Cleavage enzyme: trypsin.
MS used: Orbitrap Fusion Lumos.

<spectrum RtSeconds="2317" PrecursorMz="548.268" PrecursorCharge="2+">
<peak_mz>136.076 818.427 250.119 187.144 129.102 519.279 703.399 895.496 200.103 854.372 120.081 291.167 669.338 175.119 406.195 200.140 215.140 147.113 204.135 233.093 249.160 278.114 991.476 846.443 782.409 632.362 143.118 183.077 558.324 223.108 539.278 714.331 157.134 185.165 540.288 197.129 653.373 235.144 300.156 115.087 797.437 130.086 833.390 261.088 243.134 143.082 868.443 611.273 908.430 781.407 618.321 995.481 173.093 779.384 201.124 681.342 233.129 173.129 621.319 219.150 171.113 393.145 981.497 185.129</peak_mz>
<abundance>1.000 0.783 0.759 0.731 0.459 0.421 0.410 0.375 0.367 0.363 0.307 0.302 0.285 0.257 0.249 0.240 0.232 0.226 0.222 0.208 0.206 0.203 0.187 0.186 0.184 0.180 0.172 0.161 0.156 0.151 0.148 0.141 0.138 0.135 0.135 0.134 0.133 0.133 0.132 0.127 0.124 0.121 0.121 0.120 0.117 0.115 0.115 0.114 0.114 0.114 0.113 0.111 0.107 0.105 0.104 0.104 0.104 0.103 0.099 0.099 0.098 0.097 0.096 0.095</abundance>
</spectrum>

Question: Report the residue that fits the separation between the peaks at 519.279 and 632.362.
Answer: That is a gap of 113.083, so it matches leucine or isoleucine (L/I) (residue mass 113.084).

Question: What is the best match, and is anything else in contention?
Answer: NYDAILDSGK
Confidence: fairly high, 90%

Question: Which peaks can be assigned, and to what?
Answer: 147.113 [y1], 204.135 [y2], 291.167 [y3], 406.195 [y4], 519.279 [y5], 632.362 [y6], 703.399 [y7], 818.427 [y8], 981.497 [y9], 278.114 [b2], 393.145 [b3], 129.102 [y1-18], 130.086 [y1-17], 261.088 [b2-17], 250.119 [a2], 300.156 [internal DAI], 136.076 [immonium Y]

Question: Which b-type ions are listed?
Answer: b2 and b3.

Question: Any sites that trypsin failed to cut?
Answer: Missed cleavages: none.

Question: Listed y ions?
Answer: y1, y2, y3, y4, y5, y6, y7, y8 and y9.